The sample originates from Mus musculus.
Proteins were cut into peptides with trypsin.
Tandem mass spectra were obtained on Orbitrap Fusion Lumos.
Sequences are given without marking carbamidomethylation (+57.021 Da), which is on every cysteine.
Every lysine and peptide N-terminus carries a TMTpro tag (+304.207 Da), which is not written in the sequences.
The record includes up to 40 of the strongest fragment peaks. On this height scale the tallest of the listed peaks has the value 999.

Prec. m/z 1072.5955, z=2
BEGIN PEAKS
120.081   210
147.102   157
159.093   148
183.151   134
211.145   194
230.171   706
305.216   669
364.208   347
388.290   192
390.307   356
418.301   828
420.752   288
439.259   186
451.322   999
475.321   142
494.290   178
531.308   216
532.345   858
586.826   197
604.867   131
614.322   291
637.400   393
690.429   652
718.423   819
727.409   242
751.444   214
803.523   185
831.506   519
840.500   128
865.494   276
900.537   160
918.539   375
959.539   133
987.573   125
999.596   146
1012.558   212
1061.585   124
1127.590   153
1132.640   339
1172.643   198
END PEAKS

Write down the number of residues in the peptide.
It contains 12 residues.

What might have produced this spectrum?
LNWLSVDFNNWK
Estimated probability: 99%

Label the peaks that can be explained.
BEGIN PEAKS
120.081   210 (imm(F))
147.102   157 (?)
159.093   148 (imm(W))
183.151   134 (?)
211.145   194 (?)
230.171   706 (?)
305.216   669 (tag ion)
364.208   347 (?)
388.290   192 (?)
390.307   356 (a1)
418.301   828 (b1)
420.752   288 (?)
439.259   186 (?)
451.322   999 (y1)
475.321   142 (?)
494.290   178 (?)
531.308   216 (?)
532.345   858 (b2)
586.826   197 (?)
604.867   131 (?)
614.322   291 (?)
637.400   393 (y2)
690.429   652 (a3)
718.423   819 (b3)
727.409   242 (?)
751.444   214 (y3)
803.523   185 (?)
831.506   519 (b4)
840.500   128 (?)
865.494   276 (y4)
900.537   160 (b5-H2O)
918.539   375 (b5)
959.539   133 (?)
987.573   125 (?)
999.596   146 (b6-H2O)
1012.558   212 (y5)
1061.585   124 (?)
1127.590   153 (y6)
1132.640   339 (b7)
1172.643   198 (?)
END PEAKS

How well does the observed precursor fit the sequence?
The mass error is +2.5 ppm, as the calculated m/z is 1072.5929.

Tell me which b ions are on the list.
b1, b2, b3, b4, b5 and b7.